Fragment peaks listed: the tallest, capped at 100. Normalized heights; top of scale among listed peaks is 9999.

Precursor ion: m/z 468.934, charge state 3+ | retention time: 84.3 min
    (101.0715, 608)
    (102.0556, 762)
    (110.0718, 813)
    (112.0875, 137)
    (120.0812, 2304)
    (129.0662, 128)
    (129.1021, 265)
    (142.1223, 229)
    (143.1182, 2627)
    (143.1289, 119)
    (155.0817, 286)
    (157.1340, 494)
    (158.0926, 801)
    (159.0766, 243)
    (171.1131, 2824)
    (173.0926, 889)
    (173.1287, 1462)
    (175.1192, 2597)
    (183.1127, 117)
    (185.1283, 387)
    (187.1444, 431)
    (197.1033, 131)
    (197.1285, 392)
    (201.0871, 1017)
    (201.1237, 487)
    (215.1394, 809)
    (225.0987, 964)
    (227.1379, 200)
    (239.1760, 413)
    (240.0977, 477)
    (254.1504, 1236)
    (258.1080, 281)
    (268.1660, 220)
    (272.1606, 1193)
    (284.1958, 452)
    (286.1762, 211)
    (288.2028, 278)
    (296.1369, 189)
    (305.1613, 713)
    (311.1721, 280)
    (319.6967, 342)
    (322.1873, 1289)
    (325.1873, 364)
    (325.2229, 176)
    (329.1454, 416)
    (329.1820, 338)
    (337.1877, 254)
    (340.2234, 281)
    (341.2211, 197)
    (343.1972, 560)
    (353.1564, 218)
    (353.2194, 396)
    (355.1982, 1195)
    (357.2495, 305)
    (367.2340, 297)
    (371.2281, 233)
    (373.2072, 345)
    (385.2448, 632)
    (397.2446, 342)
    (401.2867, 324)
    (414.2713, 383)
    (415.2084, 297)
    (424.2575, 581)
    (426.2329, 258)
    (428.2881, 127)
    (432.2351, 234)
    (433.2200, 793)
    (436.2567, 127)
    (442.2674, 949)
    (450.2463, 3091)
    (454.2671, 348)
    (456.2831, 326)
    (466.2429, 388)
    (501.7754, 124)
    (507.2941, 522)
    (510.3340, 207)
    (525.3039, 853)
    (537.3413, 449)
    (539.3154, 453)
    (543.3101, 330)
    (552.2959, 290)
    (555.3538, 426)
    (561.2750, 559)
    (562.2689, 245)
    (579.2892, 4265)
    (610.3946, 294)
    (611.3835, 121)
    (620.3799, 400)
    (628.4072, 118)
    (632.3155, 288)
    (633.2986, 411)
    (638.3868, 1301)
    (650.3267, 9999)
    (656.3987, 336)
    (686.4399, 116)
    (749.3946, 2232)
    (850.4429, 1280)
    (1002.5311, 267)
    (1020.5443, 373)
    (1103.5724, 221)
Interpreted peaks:
101.0715: immonium Q
102.0556: immonium E
112.0875: immonium R-NH3
120.0812: immonium F
143.1182: a2
157.1340: int(AL-CO)
158.0926: y1-NH3
159.0766: int(TG)
171.1131: b2
173.0926: int(AE-CO)
173.1287: int(TV-CO)
175.1192: y1
183.1127: int(TV-H2O)
185.1283: int(AL)
187.1444: int(LT-CO)
197.1285: int(LT-H2O)
201.0871: int(AE)
201.1237: int(TV)
215.1394: int(LT)
240.0977: int(EQ-H2O)
254.1504: int(LTG-H2O)
258.1080: int(EQ)
268.1660: int(ALT-H2O)
272.1606: int(LTG)
284.1958: b3
286.1762: int(ALT)
305.1613: y2-NH3
322.1873: y2
329.1454: int(AEQ)
343.1972: int(ALTG)
357.2495: a4
367.2340: b4-H2O
371.2281: int(GLTV)
373.2072: int(TGLT)
385.2448: b4
414.2713: a5
424.2575: b5-H2O
432.2351: y3-H2O
433.2200: y3-NH3
442.2674: b5
450.2463: y3
501.7754: y9-H2O++
537.3413: b6-H2O
552.2959: y10-H2O++
555.3538: b6
561.2750: y4-H2O
579.2892: y4
628.4072: a7
632.3155: y5-H2O
633.2986: y5-NH3
638.3868: b7-H2O
650.3267: y5
656.3987: b7
749.3946: y6
850.4429: y7
1002.5311: y9-H2O
1020.5443: y9
Peptide: VALTGLTVAEQFR
Est. probability: 99%
Elemental formula: C63H105N17O19
Theoretical neutral mass: 1403.7773 Da
Measured neutral mass: 1403.780 Da
Residues whose order the peaks leave open: V1-A2
Likely co-fragmented peptide: SHAGLFDVSHMGQVILR [z=4] - b2 225.0987, y2 288.2028, b3 296.1369, b4 353.1564, y3 401.2867, b5 466.2429

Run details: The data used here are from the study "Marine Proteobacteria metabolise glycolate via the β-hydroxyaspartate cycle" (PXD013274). Organism(s): Paracoccus denitrificans PD1222. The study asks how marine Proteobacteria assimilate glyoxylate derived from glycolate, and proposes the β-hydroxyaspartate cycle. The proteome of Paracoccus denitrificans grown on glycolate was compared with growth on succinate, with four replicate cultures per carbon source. Sample conditions: strain: PD1222; material: cells; time: mid-exponential phase; extract: SDS lysate, tryptic peptides (SP3). Protease: trypsin. The measurements were made on Q Exactive.